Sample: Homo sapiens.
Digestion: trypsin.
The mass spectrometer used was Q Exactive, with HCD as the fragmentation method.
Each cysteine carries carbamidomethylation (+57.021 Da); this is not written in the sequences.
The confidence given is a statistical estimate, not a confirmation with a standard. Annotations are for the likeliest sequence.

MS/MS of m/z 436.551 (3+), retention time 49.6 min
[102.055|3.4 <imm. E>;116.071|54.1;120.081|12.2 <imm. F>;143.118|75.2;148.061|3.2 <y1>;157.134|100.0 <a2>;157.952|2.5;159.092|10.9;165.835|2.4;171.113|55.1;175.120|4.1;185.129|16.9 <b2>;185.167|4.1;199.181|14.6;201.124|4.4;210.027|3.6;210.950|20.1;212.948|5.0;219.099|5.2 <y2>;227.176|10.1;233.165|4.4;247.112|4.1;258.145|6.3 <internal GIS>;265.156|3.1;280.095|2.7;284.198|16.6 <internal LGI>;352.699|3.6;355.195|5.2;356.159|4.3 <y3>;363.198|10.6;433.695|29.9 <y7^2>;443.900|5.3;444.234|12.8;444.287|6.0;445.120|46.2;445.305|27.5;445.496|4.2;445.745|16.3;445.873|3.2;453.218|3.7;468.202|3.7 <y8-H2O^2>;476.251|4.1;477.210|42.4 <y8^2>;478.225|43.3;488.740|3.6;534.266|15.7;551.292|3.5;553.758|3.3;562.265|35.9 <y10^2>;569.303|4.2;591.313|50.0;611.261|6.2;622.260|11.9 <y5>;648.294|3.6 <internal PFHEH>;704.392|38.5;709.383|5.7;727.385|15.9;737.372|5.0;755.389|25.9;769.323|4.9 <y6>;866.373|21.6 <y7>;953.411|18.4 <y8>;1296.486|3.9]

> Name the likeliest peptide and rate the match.
ALGISPFHEHAE
Estimated confidence: 99%

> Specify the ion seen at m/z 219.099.
The ion at m/z 219.099 is y2, corresponding to the last 2 residues (AE), charge 1+.

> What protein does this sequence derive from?
Transthyretin (TTR, P02766), residues 101 to 112.